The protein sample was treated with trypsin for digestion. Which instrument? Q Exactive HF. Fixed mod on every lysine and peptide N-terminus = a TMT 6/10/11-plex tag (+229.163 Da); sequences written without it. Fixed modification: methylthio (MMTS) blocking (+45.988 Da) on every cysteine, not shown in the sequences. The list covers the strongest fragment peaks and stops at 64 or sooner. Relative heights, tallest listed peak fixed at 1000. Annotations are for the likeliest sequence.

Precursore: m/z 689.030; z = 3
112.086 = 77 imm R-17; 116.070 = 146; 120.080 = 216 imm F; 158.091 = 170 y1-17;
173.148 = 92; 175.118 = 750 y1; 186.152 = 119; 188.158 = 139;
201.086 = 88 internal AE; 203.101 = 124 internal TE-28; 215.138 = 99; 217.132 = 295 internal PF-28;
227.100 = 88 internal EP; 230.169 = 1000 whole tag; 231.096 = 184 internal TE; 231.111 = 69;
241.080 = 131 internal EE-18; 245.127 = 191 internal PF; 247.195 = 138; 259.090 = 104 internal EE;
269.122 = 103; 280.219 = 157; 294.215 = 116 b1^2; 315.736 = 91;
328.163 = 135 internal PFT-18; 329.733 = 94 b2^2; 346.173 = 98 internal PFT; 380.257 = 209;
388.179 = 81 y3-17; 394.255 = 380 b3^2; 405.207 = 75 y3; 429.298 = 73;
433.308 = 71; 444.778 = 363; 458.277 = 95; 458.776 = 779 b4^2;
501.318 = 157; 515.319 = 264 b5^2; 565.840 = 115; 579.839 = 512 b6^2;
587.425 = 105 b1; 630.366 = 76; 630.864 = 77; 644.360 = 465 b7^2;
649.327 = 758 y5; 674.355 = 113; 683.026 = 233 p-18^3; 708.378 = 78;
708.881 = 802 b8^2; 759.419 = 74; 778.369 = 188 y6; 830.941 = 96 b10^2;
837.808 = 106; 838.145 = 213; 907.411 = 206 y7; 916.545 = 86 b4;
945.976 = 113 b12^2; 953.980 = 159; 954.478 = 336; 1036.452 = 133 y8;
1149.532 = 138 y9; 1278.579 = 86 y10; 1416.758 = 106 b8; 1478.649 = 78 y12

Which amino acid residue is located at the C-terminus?
That is arginine (R).

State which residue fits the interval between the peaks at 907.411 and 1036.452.
The observed gap, 129.041, agrees with the residue mass of glutamate (E), 129.043.

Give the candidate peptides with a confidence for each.
KAEELEEEPFTER
Conf.: confident
Close rivals: -

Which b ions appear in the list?
b1, b2, b3, b4, b5, b6, b7, b8, b10 and b12.